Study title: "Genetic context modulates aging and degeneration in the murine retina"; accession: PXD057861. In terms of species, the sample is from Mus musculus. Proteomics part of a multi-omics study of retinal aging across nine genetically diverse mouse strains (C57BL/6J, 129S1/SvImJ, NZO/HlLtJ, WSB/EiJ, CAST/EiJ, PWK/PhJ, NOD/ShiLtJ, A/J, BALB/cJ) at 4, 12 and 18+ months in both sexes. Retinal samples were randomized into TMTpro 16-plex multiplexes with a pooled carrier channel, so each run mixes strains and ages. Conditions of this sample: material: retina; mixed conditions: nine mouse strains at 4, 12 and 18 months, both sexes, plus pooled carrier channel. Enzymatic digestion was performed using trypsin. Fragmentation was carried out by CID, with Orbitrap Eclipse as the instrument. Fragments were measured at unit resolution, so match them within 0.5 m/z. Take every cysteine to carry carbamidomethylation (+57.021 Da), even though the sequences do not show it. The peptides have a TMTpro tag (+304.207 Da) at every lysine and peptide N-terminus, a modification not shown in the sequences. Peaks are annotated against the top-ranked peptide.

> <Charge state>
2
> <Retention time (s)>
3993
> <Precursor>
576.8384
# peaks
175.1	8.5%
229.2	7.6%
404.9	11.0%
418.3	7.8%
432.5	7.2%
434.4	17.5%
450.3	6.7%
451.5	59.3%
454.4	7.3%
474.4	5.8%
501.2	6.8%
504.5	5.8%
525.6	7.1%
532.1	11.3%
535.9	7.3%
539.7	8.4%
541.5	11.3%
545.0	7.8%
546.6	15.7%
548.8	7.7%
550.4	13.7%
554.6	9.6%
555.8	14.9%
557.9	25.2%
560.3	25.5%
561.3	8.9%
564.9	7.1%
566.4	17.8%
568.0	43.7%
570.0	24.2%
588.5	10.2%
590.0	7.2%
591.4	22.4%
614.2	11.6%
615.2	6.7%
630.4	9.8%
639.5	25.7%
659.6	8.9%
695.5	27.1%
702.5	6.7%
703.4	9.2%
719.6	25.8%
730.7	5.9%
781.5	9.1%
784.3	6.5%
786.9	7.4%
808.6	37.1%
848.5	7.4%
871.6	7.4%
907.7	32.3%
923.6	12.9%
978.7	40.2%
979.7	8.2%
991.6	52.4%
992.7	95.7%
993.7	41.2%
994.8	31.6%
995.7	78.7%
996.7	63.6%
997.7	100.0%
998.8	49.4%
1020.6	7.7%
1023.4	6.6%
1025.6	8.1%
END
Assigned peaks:
y6 719.6
b1 +E 434.4
b3 +NF 695.5
b4 +L 808.6
b5 +V 907.7
b6 +A 978.7
y2-NH3 229.2
y5-NH3 588.5
y6-NH3 702.5
p-H2O²⁺ 568.0
b6 isotope 979.7
Putative peptide: ENFLVAR
Estimated probability: 0.85
Alternative assignments: none of these (prob. 0.15)
PTMs: only the fixed ones; Formula: C46[13C]7H86N12[15N]2O14; Explained intensity: 20%; Backbone bonds with an ion: 5 of 6; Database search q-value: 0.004; Protein's organism: Mus musculus; Precursor neutral mass: 1151.662 Da; Order taken from the database: N2-F3